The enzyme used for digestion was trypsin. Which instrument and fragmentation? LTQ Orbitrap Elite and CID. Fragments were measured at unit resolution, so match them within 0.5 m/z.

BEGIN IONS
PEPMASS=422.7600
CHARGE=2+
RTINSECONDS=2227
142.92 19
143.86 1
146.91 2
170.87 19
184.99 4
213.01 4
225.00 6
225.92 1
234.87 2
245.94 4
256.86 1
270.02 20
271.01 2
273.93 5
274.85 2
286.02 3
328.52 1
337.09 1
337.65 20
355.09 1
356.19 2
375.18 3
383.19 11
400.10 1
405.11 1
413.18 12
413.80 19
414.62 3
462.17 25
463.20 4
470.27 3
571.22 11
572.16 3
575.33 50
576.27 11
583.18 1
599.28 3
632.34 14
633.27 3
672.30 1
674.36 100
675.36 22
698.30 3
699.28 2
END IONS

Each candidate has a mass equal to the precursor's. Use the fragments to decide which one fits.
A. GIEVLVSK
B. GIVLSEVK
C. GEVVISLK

B
Compare the matched b and y ions: 5 for A, 13 for B and 3 for C.

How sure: 99%
Ion assignments: 142.92 a2, 270.02 b3, 337.65 y6^2+, 375.18 y3, 383.19 b4, 413.80 prec-H2O^2+, 462.17 y4, 463.20 y4 13C, 470.27 b5, 571.22 a6, 575.33 y5, 576.27 y5 13C, 599.28 b6, 674.36 y6, 675.36 y6 13C, 698.30 b7, 699.28 b7 13C